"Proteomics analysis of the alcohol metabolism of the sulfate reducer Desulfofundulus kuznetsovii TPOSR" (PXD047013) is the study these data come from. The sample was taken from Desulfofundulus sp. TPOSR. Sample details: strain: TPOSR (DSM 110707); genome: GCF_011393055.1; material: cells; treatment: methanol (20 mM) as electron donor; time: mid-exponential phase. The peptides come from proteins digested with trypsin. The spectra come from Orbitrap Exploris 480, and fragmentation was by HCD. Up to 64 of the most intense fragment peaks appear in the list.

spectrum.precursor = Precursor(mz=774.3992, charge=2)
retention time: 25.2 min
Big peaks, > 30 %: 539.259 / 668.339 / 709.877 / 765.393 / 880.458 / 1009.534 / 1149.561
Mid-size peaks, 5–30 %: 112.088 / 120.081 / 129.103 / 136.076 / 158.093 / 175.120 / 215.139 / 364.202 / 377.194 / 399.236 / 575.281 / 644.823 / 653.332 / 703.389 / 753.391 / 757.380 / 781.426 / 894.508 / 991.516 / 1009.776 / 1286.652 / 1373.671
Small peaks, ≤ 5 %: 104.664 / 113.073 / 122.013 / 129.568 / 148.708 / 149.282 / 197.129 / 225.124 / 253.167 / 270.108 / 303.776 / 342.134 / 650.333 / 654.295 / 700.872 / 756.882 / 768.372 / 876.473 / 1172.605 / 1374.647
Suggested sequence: ELRPGDIIDYNSR (0.99)
Calculated mass: 1546.7740 Da | Error: +6.4 ppm | Cleavages seen: 10 of 12 | Measured neutral mass: 1546.784 Da
What each peak is:
175.120  y1
539.259  y4
654.295  y5
880.458  y7
1149.561  y10
575.281  y10^2
653.332  y11^2
709.877  y12^2
399.236  b3
668.339  b6
781.426  b7
894.508  b8
1009.534  b9
1172.605  b10
1286.652  b11
1373.671  b12
158.093  y1-NH3
644.823  y11-NH3^2
700.872  y12-H2O^2
225.124  b2-H2O
650.333  b6-H2O
991.516  b9-H2O
215.139  a2
765.393  parent-H2O^2
270.108  internal PGD
112.088  immonium R-NH3
136.076  immonium Y